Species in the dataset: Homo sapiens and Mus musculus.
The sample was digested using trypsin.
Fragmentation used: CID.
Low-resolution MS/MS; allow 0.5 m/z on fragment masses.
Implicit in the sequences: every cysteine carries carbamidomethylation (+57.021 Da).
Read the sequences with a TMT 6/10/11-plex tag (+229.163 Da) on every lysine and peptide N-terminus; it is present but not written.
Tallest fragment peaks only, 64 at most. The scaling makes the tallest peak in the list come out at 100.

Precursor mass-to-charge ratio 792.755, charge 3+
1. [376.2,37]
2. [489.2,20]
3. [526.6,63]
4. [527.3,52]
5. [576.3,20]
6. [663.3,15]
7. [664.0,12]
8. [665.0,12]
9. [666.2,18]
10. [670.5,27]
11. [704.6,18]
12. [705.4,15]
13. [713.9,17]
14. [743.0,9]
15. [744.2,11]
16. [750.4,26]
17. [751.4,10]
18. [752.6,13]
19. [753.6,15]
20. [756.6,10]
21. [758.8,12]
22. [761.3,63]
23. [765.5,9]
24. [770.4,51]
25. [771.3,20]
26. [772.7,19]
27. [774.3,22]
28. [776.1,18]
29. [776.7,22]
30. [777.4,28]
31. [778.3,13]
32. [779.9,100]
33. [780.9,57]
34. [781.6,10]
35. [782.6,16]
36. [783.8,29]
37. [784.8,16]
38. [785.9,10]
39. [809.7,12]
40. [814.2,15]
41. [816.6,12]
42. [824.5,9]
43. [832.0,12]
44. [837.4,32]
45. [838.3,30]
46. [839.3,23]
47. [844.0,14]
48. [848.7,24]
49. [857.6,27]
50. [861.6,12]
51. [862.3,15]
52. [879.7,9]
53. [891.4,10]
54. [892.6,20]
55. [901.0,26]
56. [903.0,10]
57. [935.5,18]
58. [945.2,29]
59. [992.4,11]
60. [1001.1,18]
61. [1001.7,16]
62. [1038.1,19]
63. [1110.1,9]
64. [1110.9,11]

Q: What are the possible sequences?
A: RTESAYDWTSLSSSSIK
Match confidence: secure

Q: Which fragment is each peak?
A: y1 at 376.2, y2 at 489.2, b7 2+ at 526.6, y3 at 576.3, y4 or y10 2+ at 663.3, b9 2+ at 670.5, b10 2+ at 713.9, y5 at 750.4, y5 isotope at 751.4, b11-H2O 2+ at 761.3, b11 2+ at 770.4, b5 at 774.3, y6 at 837.4, b14 2+ at 901.0, b16 2+ at 1001.1

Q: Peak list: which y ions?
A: y1, y2, y3, y5 and y6.

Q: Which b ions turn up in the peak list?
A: b5, b7, b9, b10, b11, b14 and b16.

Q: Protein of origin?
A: Ras-associated and pleckstrin homology domains-containing protein 1 (RAPH1, Q70E73, Homo sapiens), residues 519 to 535 (not unique: other genes encoding it, 1).